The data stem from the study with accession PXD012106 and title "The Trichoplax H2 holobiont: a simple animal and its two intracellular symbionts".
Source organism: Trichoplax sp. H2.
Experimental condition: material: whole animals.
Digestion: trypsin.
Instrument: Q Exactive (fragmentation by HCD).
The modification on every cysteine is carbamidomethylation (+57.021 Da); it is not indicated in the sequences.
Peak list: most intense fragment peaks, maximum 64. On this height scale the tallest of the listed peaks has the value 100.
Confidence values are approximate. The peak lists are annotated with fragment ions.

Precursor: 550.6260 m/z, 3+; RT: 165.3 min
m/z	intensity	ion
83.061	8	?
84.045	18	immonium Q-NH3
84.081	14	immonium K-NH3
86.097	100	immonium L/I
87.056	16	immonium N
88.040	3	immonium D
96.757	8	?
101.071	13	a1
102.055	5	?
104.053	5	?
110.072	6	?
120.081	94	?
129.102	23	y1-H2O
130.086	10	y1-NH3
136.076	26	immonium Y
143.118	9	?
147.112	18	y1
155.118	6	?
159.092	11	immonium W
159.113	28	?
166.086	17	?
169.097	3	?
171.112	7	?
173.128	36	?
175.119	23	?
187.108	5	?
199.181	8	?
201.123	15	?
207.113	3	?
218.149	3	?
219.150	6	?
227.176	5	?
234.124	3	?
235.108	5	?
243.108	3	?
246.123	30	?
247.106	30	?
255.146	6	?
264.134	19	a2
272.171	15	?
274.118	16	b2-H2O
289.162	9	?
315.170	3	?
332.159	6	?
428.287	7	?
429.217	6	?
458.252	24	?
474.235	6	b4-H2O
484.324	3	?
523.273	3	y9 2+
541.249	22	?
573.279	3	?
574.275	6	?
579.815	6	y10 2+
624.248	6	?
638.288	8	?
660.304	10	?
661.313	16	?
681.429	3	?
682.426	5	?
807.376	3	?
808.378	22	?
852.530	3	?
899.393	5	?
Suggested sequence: QYSIIGNQGDIWKK (prob. 60%)
Measured neutral mass: 1648.856 Da